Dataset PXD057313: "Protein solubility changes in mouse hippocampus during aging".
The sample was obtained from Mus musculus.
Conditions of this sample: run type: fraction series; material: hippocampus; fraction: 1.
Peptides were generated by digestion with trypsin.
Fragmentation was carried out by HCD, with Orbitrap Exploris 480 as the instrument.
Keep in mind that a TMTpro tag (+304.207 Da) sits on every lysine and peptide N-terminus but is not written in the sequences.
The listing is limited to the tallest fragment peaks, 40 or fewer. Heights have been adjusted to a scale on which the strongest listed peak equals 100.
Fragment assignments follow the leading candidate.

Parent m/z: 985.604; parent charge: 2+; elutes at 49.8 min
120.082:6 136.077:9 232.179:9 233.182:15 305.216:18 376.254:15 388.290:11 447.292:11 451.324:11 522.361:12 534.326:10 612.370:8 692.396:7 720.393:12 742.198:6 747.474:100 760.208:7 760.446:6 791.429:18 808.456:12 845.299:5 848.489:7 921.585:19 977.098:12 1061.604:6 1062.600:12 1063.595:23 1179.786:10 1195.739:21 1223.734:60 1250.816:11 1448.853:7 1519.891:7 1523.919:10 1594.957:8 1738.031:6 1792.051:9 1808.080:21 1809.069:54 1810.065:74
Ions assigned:
y1 +K: 451.32
y2 +A: 522.36
y4 +PQ: 747.47
y5 +K: 1179.79
y6 +A: 1250.82
y9 +SGE: 1523.92
y10 +A: 1594.96
b1 +A: 376.25
b2 +A: 447.29
b3 +S: 534.33
b5 +GE: 720.39
b6 +A: 791.43
b7 +K: 1223.73
b7++: 612.37
b9 +PQ: 1448.85
b10 +A: 1519.89
b10++: 760.45
a5: 692.40
a7: 1195.74
precursor-NH3++: 977.10
whole tag: 305.22
Peptide: AASGEAKPQAK
Match confidence: confident
Formula: C68[13C]21H151N17[15N]6O25
Calculated mass: 1969.1778 Da
Intensity explained: 54%
Bonds covered: 8 of 10
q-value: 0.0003
Source protein: Histone H1.2 (H1-2, P15864)
Location: 111-121
Neutral mass: 1969.193 Da
Order not shown by the fragments: G4-E5, P8-Q9